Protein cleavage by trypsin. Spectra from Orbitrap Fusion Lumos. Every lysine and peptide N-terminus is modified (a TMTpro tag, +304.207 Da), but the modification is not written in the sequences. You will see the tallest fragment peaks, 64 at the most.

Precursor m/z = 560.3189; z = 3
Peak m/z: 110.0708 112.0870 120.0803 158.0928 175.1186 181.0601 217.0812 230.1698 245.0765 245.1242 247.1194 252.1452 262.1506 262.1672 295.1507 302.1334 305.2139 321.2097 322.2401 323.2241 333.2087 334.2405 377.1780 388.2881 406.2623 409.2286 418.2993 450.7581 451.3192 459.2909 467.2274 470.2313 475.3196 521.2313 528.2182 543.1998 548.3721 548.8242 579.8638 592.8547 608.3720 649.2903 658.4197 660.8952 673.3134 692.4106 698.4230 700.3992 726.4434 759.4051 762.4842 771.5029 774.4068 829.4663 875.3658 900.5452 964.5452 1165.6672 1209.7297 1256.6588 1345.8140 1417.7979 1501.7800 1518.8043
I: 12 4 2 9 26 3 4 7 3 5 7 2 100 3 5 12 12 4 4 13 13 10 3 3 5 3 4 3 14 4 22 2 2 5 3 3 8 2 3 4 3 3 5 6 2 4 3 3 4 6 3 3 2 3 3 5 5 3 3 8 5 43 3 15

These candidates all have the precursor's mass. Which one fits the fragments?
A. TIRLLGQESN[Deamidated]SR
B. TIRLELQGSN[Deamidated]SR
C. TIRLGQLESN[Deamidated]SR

The peptide is TIRLELQGSN[Deamidated]SR (B).

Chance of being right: 99%
Assignments: 112.0870 (Imm-R-NH3), 158.0928 (y1-NH3), 175.1186 (y1), 245.1242 (y2-NH3), 262.1506 (y2), 305.2139 (whole tag), 377.1780 (y3), 406.2623 (b1), 459.2909 (b5^2+), 521.2313 (y5), 579.8638 (b7^2+), 608.3720 (b8^2+), 649.2903 (y6), 658.4197 (b3-NH3), 700.3992 (b10-H2O^2+), 771.5029 (b4-NH3), 900.5452 (b5-NH3), 1256.6588 (y11-NH3), 1417.7979 (b10)